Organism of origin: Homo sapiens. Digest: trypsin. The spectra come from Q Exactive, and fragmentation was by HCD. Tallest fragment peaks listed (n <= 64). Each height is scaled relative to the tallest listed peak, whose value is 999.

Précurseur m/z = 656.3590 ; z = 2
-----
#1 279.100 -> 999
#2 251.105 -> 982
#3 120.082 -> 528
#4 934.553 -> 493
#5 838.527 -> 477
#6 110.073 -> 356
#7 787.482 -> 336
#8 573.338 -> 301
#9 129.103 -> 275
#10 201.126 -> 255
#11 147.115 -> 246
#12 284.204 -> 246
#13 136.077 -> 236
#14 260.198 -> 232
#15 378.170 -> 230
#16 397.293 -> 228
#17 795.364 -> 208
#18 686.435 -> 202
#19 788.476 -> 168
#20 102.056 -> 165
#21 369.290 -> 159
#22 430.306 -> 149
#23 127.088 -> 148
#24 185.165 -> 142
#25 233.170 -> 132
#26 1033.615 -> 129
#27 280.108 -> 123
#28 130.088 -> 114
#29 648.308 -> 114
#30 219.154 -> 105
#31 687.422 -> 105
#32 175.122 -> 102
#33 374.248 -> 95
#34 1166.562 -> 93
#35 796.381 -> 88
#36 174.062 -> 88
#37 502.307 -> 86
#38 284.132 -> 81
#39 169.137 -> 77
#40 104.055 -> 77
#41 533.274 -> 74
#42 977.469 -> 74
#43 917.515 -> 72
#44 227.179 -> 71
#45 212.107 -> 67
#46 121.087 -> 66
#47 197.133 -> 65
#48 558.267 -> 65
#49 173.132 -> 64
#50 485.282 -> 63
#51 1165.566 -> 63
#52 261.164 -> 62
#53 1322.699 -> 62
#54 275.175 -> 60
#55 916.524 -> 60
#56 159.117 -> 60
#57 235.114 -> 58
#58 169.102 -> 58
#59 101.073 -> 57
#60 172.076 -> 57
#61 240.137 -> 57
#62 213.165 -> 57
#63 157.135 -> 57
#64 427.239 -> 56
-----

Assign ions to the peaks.
101.07 = Q immonium, 120.08 = F immonium, 121.09 = F immonium isotope, 129.10 = y1-H2O, 130.09 = y1-NH3, 136.08 = Y immonium, 147.12 = y1, 251.11 = a2, 260.20 = y2, 279.10 = b2, 374.25 = y3, 378.17 = b3, 485.28 = y4-NH3, 502.31 = y4, 573.34 = y5, 686.44 = y6, 787.48 = y7, 916.52 = y8-H2O, 917.52 = y8-NH3, 934.55 = y8, 1033.62 = y9, 1165.57 = b10

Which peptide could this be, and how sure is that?
DYVFTLAQNLK [near certain, 99%]

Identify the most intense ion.
m/z 279.100 is b2: the first 2 residues (DY), charge 1+.

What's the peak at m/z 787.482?
m/z 787.482, ion y7, the last 7 residues (TLAQNLK), charge 1+.